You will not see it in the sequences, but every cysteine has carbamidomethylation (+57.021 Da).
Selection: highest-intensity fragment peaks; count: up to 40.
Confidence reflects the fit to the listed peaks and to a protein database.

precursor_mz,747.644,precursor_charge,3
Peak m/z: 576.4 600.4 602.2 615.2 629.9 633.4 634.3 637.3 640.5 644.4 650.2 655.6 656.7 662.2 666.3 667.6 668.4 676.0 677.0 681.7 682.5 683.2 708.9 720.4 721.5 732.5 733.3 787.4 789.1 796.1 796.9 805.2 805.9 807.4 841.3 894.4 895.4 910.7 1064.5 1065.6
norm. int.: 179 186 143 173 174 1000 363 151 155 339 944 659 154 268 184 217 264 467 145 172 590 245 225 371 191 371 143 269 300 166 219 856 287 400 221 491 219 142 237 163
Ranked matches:
1. DDESDAPCSSLGLSSSGSGDAAR [90%]
Chemical formula: C85H137N27O42S
Protein match: Isoform 3 of Ligand-dependent corepressor (LCOR, Q96JN0-3)
Taxon: Homo sapiens
Measured neutral mass: 2239.910 Da
Order not fixed by the main ion series: D1-L13, S18-R23
Peak identities: y6 (576.4), b6-H2O (615.2), y7 (633.4), y7 13C (634.3), b14-H2O²⁺ (708.9), y8 (720.4), y8 13C (721.5), b16-H2O²⁺ or y17-H2O²⁺ (796.1), y17²⁺ or b16²⁺ (805.2), y9 (807.4), y10 (894.4), y10 13C (895.4), b10 or y12 (1064.5)

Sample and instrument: Origin (species): Homo sapiens. Sample details: strain: HEK293 Flp-In T-REx; material: centrosome-nucleus complexes; extract: streptavidin pull-down (BioID). The protease here was trypsin. Instrument = Orbitrap Fusion; fragmentation = CID. MS2 resolution: low (0.5 m/z tolerance).